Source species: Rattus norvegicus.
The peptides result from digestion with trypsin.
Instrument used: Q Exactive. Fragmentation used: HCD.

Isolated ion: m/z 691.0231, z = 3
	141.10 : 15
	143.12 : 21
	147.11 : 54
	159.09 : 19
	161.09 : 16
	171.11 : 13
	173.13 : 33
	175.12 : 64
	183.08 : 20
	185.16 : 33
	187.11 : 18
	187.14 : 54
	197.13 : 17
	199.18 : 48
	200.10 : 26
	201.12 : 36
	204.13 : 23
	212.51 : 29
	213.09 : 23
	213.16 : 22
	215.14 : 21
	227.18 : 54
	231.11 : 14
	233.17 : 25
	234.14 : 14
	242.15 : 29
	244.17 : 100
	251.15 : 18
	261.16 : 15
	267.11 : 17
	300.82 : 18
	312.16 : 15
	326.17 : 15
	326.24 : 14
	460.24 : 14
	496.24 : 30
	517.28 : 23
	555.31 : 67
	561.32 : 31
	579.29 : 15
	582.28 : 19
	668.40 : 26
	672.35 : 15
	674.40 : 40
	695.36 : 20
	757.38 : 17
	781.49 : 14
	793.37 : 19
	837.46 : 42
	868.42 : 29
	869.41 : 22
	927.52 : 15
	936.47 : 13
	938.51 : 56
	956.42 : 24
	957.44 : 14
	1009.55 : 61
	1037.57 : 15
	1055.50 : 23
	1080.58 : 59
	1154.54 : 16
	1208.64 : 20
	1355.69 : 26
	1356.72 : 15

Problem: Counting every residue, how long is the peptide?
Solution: Residues: 17.

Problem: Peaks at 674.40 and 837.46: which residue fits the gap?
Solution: For a gap of 163.06, the match is tyrosine (Y), with residue mass 163.06.

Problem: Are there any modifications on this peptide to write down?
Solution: Yes. Modification list: carbamidomethylation on C14.

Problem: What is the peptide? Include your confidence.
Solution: AQHELHFQAATYLC(+57.02)LLR [99%]

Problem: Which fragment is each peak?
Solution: {"y1": 175.12, "b2-NH3": 183.08, "b2": 200.10, "b8++": 496.24, "y4": 561.32, "b5": 579.29, "y5": 674.40, "y6": 837.46, "y15++": 936.47, "y7": 938.51, "y8": 1009.55, "y9": 1080.58, "y10": 1208.64}

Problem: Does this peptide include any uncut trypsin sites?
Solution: Count: 0.

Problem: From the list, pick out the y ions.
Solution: y1, y4, y5, y6, y7, y8, y9, y10 and y15.

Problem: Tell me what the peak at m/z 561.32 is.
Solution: m/z 561.32 is due to y4, that is, the last 4 residues (CLLR), charge 1+.

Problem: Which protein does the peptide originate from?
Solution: Protein FMC1 homolog (Fmc1, Q4G012), residues 55 to 71.